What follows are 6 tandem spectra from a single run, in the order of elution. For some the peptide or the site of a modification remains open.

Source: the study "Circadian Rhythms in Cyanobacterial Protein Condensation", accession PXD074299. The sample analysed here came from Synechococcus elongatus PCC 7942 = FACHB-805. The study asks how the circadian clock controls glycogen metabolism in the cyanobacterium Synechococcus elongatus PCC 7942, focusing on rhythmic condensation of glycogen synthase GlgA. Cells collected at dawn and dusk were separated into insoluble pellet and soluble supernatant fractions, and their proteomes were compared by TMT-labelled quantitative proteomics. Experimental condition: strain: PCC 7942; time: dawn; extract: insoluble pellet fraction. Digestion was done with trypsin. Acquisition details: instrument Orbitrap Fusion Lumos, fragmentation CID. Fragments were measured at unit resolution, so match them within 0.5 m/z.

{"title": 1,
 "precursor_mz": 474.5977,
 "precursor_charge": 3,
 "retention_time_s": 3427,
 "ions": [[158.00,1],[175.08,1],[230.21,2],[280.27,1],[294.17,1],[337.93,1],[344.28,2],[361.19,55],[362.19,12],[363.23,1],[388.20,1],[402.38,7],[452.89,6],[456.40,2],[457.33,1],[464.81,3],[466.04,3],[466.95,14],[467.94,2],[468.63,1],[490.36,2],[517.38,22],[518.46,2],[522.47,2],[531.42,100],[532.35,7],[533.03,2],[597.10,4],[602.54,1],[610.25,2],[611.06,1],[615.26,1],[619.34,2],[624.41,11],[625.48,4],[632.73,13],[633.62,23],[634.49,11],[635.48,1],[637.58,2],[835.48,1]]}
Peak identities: 361.19 y2 | 490.36 y3 | 619.34 y4 | 402.38 b3^2 | 466.95 b4^2 | 531.42 b5^2 | 624.41 b6^2 | 344.28 y2-17 | 362.19 y2 isotope
Rank 1: (tmt)-K(tmt)SEEEWR
How sure: 99%
Modifications: a TMT 6/10/11-plex tag on the N-terminus and a TMT 6/10/11-plex tag on K1; Formula: C57[13C]8H102N14[15N]2O19; Precursor mass error: -0.2 ppm; Measured neutral mass: 1420.771 Da

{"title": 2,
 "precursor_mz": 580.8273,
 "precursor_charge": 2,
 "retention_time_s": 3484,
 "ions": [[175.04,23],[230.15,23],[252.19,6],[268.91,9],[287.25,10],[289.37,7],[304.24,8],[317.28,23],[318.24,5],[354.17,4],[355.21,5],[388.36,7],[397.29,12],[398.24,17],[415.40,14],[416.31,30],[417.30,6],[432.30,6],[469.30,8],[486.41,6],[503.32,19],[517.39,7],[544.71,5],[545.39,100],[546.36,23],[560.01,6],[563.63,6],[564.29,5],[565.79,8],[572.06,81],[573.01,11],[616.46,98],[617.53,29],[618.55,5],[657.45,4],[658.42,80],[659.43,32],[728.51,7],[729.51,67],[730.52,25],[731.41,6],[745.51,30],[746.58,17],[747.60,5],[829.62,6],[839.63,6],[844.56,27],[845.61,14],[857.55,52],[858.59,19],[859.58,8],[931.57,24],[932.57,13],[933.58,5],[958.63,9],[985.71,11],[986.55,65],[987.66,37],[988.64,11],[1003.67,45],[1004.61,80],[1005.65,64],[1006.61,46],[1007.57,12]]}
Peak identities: 175.04 y1 | 304.24 y2 | 432.30 y3 | 503.32 y4 | 252.19 y4^2 | 616.46 y5 | 745.51 y6 | 844.56 y7 | 317.28 b1 | 416.31 b2 | 545.39 b3 | 658.42 b4 | 729.51 b5 | 857.55 b6 | 986.55 b7 | 287.25 y2-17 | 728.51 y6-17 | 398.24 b2-18 | 839.63 b6-18 | 289.37 a1 | 388.36 a2 | 517.39 a3 | 829.62 a6 | 958.63 a7 | 572.06 parent-18^2 | 417.30 b2 isotope | 546.36 b3 isotope | 617.53 y5 isotope | 659.43 b4 isotope | 730.52 b5 isotope | 746.58 y6 isotope | 845.61 y7 isotope | 858.59 b6 isotope | 987.66 b7 isotope
Rank 1: (tmt)-SVELAQER
How sure: 99%
Modifications: a TMT 6/10/11-plex tag on the N-terminus; Formula: C46[13C]4H86N13[15N]O17; Precursor mass error: +0.0 ppm; Measured neutral mass: 1159.640 Da

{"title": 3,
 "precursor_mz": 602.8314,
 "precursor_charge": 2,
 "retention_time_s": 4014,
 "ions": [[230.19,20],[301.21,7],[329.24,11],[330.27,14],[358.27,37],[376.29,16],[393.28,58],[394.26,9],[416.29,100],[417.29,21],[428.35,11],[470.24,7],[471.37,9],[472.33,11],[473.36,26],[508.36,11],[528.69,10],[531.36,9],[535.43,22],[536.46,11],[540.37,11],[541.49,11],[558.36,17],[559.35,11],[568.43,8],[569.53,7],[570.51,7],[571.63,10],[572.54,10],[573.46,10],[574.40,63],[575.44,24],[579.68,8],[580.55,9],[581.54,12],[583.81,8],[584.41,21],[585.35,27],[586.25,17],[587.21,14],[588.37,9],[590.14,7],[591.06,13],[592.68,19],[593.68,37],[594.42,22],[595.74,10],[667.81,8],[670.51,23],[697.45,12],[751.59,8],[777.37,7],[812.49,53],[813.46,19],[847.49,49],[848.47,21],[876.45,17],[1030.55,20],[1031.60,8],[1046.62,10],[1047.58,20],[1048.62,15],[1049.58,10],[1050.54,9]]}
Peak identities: 535.43 y5 | 777.37 y7 | 876.45 y8 | 329.24 b1 | 428.35 b2 | 541.49 b3 | 670.51 b4 | 1030.55 b8 | 330.27 y3-17 | 301.21 a1 | 593.68 parent-18^2 | 1031.60 b8 isotope
Rank 1: (tmt)-VVIEMGGDR
How sure: 80%
Competing matches: (tmt)-QPLEDFAR (10%); anything else (10%)
The fragments do not clearly separate these candidates.
Measured neutral mass: 1203.648 Da

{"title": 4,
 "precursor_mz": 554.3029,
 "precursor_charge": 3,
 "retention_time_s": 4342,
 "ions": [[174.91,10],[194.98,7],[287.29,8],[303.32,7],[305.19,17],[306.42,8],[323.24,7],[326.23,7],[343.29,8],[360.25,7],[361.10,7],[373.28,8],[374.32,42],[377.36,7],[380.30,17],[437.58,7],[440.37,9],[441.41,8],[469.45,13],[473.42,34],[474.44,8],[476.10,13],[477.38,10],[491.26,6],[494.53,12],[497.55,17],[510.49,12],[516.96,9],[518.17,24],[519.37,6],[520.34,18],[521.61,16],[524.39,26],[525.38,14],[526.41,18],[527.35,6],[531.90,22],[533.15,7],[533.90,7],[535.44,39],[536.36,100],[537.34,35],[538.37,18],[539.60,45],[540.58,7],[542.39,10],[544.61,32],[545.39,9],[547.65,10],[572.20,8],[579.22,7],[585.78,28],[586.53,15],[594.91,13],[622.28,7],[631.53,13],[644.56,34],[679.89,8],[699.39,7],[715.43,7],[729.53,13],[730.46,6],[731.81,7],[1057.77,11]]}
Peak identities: 303.32 y2 | 374.32 y3 | 473.42 y4 | 631.53 b3 | 594.91 b8^2 | 644.56 b9^2 | 679.89 b10^2 | 474.44 y4 isotope
Rank 1: (tmt)-C(cam)QLLDESLVAQR
How sure: 90%
Modifications: a TMT 6/10/11-plex tag on the N-terminus and carbamidomethylation on C1; Formula: C67[13C]4H122N19[15N]O23S; Precursor mass error: +3.1 ppm; Measured neutral mass: 1659.887 Da

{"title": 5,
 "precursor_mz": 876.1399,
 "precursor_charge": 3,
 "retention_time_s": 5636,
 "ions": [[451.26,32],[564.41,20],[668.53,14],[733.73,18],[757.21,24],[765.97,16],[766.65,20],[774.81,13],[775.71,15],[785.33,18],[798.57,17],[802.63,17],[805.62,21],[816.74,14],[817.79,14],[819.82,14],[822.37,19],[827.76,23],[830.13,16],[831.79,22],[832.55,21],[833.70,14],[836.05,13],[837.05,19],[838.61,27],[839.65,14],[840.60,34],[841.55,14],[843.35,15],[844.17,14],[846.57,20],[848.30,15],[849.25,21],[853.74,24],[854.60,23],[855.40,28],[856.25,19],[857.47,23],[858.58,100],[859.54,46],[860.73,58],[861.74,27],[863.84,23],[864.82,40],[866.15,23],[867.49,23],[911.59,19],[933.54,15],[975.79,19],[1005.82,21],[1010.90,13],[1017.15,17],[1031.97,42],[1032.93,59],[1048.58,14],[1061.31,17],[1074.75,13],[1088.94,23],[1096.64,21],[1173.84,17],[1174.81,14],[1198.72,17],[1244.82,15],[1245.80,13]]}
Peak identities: 451.26 y3 | 564.41 y4 | 805.62 y6 | 933.54 y7 | 1096.64 y8 | 858.58 y14^2 | 668.53 b4 | 1074.75 b7 | 1173.84 b8 | 1244.82 b9 | 765.97 b12^2 | 975.79 b15^2 | 1031.97 b16^2 | 1088.94 b17^2 | 911.59 b6 or b14^2 | 1174.81 b8 isotope | 1245.80 b9 isotope
Rank 1: (tmt)-LLLVQDYVAGQTYQQILEM(ox)R
How sure: 99%
Modifications: a TMT 6/10/11-plex tag on the N-terminus and oxidation on M19; Formula: C115[13C]4H193N28[15N]O35S; Precursor mass error: -2.3 ppm; Measured neutral mass: 2625.398 Da

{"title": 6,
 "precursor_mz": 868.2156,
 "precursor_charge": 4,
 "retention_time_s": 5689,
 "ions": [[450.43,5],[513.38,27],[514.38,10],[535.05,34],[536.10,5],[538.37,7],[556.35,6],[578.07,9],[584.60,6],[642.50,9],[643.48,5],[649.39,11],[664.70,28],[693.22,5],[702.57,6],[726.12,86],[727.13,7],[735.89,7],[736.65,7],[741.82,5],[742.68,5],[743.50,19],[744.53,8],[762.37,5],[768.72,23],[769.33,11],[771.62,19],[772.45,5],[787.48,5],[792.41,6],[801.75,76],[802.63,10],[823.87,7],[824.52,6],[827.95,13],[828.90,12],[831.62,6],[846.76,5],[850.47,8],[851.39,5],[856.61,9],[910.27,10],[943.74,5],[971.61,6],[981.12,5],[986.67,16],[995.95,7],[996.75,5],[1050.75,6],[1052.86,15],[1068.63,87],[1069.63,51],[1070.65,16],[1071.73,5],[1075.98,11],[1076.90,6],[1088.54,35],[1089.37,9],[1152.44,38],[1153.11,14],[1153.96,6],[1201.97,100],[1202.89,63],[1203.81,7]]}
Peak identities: 513.38 y5 | 642.50 y6 | 743.50 y7 | 856.61 y8 | 971.61 y9 | 1068.63 y10 | 535.05 y10^2 | 771.62 b12^2 | 1052.86 b17^2 | 1088.54 b18^2 | 1152.44 b19^2 | 1201.97 b20^2 | 514.38 y5 isotope | 643.48 y6 isotope | 744.53 y7 isotope | 1069.63 y10 isotope
Rank 1: (tmt)-QWQQAETAVQAAIAQHLAQVPDLTEPGIAR
How sure: 90%
Modifications: a TMT 6/10/11-plex tag on the N-terminus; Formula: C150[13C]4H246N43[15N]O47; Precursor mass error: +0.5 ppm; Measured neutral mass: 3468.833 Da